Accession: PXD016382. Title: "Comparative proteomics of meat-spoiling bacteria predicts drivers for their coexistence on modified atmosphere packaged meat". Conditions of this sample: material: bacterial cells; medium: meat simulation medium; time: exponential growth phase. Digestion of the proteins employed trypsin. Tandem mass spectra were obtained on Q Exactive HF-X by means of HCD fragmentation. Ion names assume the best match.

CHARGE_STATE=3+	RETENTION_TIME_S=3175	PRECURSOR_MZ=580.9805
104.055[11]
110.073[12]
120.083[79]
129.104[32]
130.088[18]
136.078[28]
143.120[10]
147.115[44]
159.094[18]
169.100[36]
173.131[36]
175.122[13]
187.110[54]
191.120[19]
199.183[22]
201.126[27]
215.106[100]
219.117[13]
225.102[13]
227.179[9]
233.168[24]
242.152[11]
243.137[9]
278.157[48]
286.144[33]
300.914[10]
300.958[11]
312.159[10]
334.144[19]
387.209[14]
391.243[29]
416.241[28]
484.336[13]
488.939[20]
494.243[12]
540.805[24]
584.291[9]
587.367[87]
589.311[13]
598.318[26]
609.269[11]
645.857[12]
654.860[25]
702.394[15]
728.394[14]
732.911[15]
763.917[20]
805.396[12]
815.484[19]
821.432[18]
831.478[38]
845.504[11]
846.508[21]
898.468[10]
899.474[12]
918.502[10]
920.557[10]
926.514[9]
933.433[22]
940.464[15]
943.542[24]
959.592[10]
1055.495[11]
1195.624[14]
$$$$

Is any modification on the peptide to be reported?
Modified: yes (deamidation on N6).

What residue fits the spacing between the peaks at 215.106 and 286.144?
Here the gap is 71.038, a match for alanine (A) with its residue mass of 71.037.

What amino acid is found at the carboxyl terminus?
K, lysine.

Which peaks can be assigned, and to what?
147.12 is y1; 278.16 is y2; 391.24 is y3; 587.37 is y5; 702.39 is y6; 815.48 is y7; 943.54 is y8; 540.81 is y9++; 1195.62 is y10; 598.32 is y10++; 654.86 is y11++; 728.39 is y12++; 763.92 is y13++; 821.43 is y14++; 215.11 is b2; 286.14 is b3; 129.10 is y1-H2O; 130.09 is y1-NH3; 926.51 is y8-NH3; 589.31 is y10-H2O++; 645.86 is y11-H2O++; 187.11 is a2; 191.12 is AF-CO internal; 219.12 is AF internal; 242.15 is QI internal; 312.16 is DPV internal; 334.14 is DAF internal; 494.24 is LN(+0.98)HQ internal; 104.06 is M immonium; 110.07 is H immonium; 120.08 is F immonium

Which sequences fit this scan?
{"VDAFLN(+0.98)HQIDPVLMK": "99%"}

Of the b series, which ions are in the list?
b2 and b3.

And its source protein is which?
Xanthine phosphoribosyltransferase (xpt, A0A1D2K871, Brochothrix thermosphacta), residues 22 to 36.